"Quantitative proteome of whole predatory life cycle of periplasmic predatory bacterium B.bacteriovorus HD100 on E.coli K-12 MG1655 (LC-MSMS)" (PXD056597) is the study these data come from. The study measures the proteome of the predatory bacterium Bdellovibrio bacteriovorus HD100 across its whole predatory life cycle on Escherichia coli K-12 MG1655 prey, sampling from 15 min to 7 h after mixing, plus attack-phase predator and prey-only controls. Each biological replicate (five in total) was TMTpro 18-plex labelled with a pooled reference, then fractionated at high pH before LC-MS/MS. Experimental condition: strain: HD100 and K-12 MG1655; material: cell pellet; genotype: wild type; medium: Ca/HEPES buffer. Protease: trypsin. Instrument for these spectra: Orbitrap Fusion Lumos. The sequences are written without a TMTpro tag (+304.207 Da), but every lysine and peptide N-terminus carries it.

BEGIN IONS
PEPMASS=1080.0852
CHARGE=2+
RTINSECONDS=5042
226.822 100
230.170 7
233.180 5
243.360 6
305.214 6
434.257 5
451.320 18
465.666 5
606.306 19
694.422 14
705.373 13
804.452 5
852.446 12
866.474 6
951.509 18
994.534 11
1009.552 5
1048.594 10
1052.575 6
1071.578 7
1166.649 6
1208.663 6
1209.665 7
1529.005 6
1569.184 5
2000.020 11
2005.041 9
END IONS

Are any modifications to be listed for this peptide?
None to report.

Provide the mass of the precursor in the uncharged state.
Mass (neutral) 2158.156 Da, computed as (m/z − 1.00728) × 2.

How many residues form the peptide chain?
The peptide is 15 residues long.

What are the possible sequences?
EGDVFVTLGAGDGWK
How sure: 0.99

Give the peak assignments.
451.320  y1
694.422  y3
866.474  y5
994.534  y7
1208.663  y9
434.257  b1
606.306  b3
705.373  b4
852.446  b5
951.509  b6
1052.575  b7
1071.578  precursor-NH3^2
305.214  tag ion
1209.665  y9 iso1

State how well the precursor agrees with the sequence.
With a calculated m/z of 1080.0851, the error comes to +0.1 ppm.

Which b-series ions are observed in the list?
b1, b3, b4, b5, b6 and b7.